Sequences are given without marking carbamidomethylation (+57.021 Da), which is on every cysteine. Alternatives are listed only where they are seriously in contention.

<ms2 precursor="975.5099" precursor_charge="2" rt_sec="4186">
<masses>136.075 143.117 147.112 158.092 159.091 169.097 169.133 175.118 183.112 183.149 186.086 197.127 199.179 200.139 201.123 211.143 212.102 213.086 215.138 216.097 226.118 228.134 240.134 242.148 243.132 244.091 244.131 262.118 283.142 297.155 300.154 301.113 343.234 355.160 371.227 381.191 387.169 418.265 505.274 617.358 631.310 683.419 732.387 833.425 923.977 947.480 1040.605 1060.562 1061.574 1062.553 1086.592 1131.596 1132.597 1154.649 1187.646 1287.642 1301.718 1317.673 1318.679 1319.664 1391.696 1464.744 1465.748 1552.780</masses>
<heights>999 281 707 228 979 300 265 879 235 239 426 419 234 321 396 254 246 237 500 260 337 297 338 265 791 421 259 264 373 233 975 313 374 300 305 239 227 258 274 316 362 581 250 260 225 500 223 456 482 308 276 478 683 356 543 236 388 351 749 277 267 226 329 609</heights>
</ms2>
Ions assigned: 147.112 y1, 418.265 y4, 617.358 y6, 732.387 y7, 833.425 y8, 947.480 y9, 1060.562 y10, 1131.596 y11, 1317.673 y12, 1464.744 y13, 243.132 b2, 300.154 b3, 215.138 a2, 159.091 imm(W), 1061.574 y10 13C, 1465.748 y13 13C
Assignment: IEGVSFWALNTDAQALSK (high, 90%)
Explained intensity: 31% | Backbone bonds with an ion: 12 of 17 | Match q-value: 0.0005 | Taxon: Phaeodactylum tricornutum

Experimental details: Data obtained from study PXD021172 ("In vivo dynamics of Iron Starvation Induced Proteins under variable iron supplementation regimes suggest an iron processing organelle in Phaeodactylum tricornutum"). The sample was obtained from Phaeodactylum tricornutum. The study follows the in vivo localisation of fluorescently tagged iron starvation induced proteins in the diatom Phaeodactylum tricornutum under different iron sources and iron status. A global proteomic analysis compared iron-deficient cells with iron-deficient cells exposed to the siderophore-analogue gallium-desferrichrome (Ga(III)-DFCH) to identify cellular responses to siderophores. Sample conditions: material: cells. Protein cleavage by trypsin. Measurements were performed with Q Exactive Plus as the instrument.